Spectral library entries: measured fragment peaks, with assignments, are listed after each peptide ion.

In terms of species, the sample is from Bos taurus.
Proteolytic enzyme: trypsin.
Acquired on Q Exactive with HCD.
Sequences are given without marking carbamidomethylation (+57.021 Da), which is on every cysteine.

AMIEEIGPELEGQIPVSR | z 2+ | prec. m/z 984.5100
mz=142.403 | intensity=4
mz=147.113 | intensity=2
mz=175.089 | intensity=4 | label=a2+
mz=175.118 | intensity=5 | label=y1+
mz=198.165 | intensity=2
mz=203.084 | intensity=10 | label=b2+
mz=218.147 | intensity=3
mz=227.103 | intensity=4 | label=int(PE)
mz=243.134 | intensity=10 | label=int(IE)
mz=244.165 | intensity=5
mz=259.092 | intensity=4 | label=int(EE)
mz=262.152 | intensity=8 | label=y2+
mz=271.147 | intensity=3
mz=303.960 | intensity=6
mz=303.998 | intensity=11
mz=316.169 | intensity=8 | label=b3+
mz=353.178 | intensity=3
mz=369.215 | intensity=3
mz=372.176 | intensity=16 | label=int(IEE)
mz=374.171 | intensity=4 | label=int(MIE)
mz=397.209 | intensity=4 | label=int(EIGP)
mz=427.200 | intensity=3 | label=b4-H2O+
mz=443.213 | intensity=8
mz=445.211 | intensity=11 | label=b4+
mz=458.272 | intensity=64 | label=y4+
mz=461.171 | intensity=5
mz=482.223 | intensity=4
mz=496.531 | intensity=3
mz=498.254 | intensity=6
mz=499.247 | intensity=3
mz=503.216 | intensity=4 | label=int(MIEE)
mz=507.183 | intensity=35
mz=509.302 | intensity=3
mz=513.276 | intensity=4
mz=526.249 | intensity=3 | label=int(PELEG)
mz=546.259 | intensity=5 | label=a5+
mz=556.237 | intensity=4 | label=b5-H2O+
mz=571.355 | intensity=8 | label=y5+
mz=574.254 | intensity=31 | label=b5+
mz=578.223 | intensity=3
mz=596.968 | intensity=3
mz=612.836 | intensity=5 | label=y11++
mz=616.297 | intensity=3
mz=631.273 | intensity=7
mz=642.315 | intensity=3
mz=687.336 | intensity=11 | label=b6+
mz=690.435 | intensity=3
mz=711.329 | intensity=3
mz=716.362 | intensity=4 | label=a7+
mz=744.353 | intensity=4 | label=b7+
mz=756.436 | intensity=21 | label=y7+
mz=767.413 | intensity=4
mz=885.479 | intensity=15 | label=y8+
mz=975.494 | intensity=4 | label=precursor-H2O++
mz=998.558 | intensity=10 | label=y9+
mz=1058.532 | intensity=3
mz=1224.659 | intensity=57 | label=y11+
mz=1226.630 | intensity=6
mz=1263.636 | intensity=3
mz=1265.627 | intensity=6
mz=1281.344 | intensity=6
mz=1281.681 | intensity=100 | label=y12+
mz=1291.759 | intensity=23
mz=1353.689 | intensity=4
mz=1354.688 | intensity=9
mz=1355.705 | intensity=13
mz=1394.780 | intensity=20 | label=y13+
mz=1395.765 | intensity=12
mz=1397.672 | intensity=4 | label=b13+
mz=1523.805 | intensity=7 | label=y14+
mz=1524.791 | intensity=7
mz=1652.855 | intensity=6 | label=y15+
Probability correct: 0.99

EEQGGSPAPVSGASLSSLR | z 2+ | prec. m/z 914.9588
mz=147.114 | intensity=2
mz=169.098 | intensity=3 | label=int(PA)
mz=169.134 | intensity=2
mz=175.119 | intensity=5 | label=y1+
mz=187.109 | intensity=2 | label=int(VS)
mz=199.072 | intensity=3
mz=231.098 | intensity=2 | label=a2+
mz=240.099 | intensity=2 | label=int(EQ-H2O)
mz=241.082 | intensity=5 | label=b2-H2O+
mz=243.109 | intensity=2 | label=int(QGG)
mz=244.167 | intensity=3
mz=258.110 | intensity=3 | label=int(EQ)
mz=259.093 | intensity=4 | label=b2+
mz=268.094 | intensity=2
mz=284.161 | intensity=2 | label=int(PVS)
mz=285.119 | intensity=2
mz=295.104 | intensity=2
mz=303.971 | intensity=5
mz=304.013 | intensity=3
mz=312.130 | intensity=3
mz=313.115 | intensity=3
mz=330.142 | intensity=6 | label=int(QGGS)
mz=343.124 | intensity=2
mz=351.131 | intensity=2
mz=354.146 | intensity=2
mz=365.219 | intensity=2 | label=int(PAPV)
mz=369.140 | intensity=12 | label=b3-H2O+
mz=375.233 | intensity=4 | label=y3+
mz=387.152 | intensity=5 | label=b3+
mz=424.144 | intensity=3
mz=426.164 | intensity=7 | label=b4-H2O+
mz=441.172 | intensity=2
mz=442.159 | intensity=4
mz=462.267 | intensity=10 | label=y4+
mz=466.245 | intensity=2
mz=483.183 | intensity=7 | label=b5-H2O+
mz=498.229 | intensity=2
mz=501.197 | intensity=2 | label=b5+
mz=524.738 | intensity=2
mz=537.301 | intensity=10 | label=y11++
mz=542.216 | intensity=2
mz=543.215 | intensity=2
mz=547.776 | intensity=2
mz=552.205 | intensity=10
mz=553.199 | intensity=5
mz=559.256 | intensity=2
mz=570.217 | intensity=11 | label=b6-H2O+
mz=575.348 | intensity=3 | label=y5+
mz=579.260 | intensity=2
mz=588.228 | intensity=10 | label=b6+
mz=604.797 | intensity=4
mz=621.348 | intensity=9 | label=y13++
mz=638.306 | intensity=2
mz=646.313 | intensity=7
mz=649.254 | intensity=2
mz=650.251 | intensity=2
mz=655.320 | intensity=5
mz=660.315 | intensity=2
mz=662.380 | intensity=9 | label=y6+
mz=664.861 | intensity=2 | label=y14++
mz=667.272 | intensity=2 | label=b7-H2O+
mz=672.335 | intensity=3
mz=690.617 | intensity=3
mz=695.845 | intensity=4
mz=704.849 | intensity=3
mz=720.301 | intensity=5
mz=721.291 | intensity=2
mz=733.413 | intensity=3 | label=y7+
mz=737.857 | intensity=4
mz=738.303 | intensity=9 | label=b8-H2O+
mz=746.372 | intensity=8
mz=755.875 | intensity=3
mz=756.309 | intensity=7 | label=b8+
mz=757.322 | intensity=3
mz=776.907 | intensity=4 | label=y17-H2O++
mz=785.914 | intensity=4 | label=y17++
mz=790.438 | intensity=11 | label=y8+
mz=836.395 | intensity=4
mz=861.360 | intensity=2
mz=877.475 | intensity=26 | label=y9+
mz=897.451 | intensity=4
mz=905.936 | intensity=4 | label=precursor-H2O++
mz=906.927 | intensity=2
mz=909.425 | intensity=2
mz=951.425 | intensity=3
mz=952.428 | intensity=3 | label=b10+
mz=976.539 | intensity=4 | label=y10+
mz=1048.474 | intensity=13
mz=1073.329 | intensity=2
mz=1073.596 | intensity=75 | label=y11+
mz=1135.507 | intensity=10
mz=1144.643 | intensity=8 | label=y12+
mz=1145.623 | intensity=4
mz=1234.574 | intensity=3
mz=1241.686 | intensity=100 | label=y13+
mz=1328.706 | intensity=9 | label=y14+
mz=1329.726 | intensity=5
mz=1335.623 | intensity=5
mz=1385.727 | intensity=5 | label=y15+
mz=1442.763 | intensity=13 | label=y16+
Probability correct: 0.99